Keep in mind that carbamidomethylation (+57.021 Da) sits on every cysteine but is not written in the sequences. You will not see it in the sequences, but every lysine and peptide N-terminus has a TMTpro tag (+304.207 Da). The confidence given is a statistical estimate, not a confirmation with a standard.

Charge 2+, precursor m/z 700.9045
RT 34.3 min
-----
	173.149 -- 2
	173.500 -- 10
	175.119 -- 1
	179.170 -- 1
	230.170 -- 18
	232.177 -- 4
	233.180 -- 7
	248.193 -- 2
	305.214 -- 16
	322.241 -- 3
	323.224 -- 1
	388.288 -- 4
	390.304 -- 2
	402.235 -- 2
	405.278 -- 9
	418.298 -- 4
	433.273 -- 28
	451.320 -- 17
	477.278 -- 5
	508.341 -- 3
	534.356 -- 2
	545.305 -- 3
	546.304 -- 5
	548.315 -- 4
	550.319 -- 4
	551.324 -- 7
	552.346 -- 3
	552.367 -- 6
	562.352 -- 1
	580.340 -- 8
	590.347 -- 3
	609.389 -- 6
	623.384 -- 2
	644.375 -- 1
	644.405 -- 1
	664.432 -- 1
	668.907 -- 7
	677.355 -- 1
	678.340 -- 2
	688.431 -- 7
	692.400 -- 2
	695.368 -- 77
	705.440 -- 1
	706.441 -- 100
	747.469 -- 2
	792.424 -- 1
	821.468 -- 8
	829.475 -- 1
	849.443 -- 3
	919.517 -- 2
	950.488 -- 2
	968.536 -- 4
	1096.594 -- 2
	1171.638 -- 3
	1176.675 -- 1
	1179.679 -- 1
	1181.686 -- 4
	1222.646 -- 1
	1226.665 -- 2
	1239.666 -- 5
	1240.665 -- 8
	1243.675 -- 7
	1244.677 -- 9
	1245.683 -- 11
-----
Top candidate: QFDPGTK
Confidence in the match: uncertain
Other contenders: QDFPGTK, outside chance
Matched peaks for the leading candidate: 305.214 intact tag | 402.235 y_5-H2O++ | 405.278 a_1 | 433.273 b_1 | 451.320 y_1 | 534.356 y_2-H2O | 552.346 a_2 | 552.367 y_2 | 580.340 b_2 | 609.389 y_3 | 677.355 b_3-H2O | 678.340 b_3-NH3 | 688.431 y_4-H2O | 695.368 b_3 | 706.441 y_4 | 792.424 b_4 | 821.468 y_5 | 849.443 b_5 | 950.488 b_6 | 968.536 y_6

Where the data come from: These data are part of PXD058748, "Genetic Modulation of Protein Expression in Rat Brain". Species: Rattus norvegicus. Sample details: material: whole brain. Protein cleavage by trypsin. Which instrument and fragmentation? Orbitrap Fusion and HCD.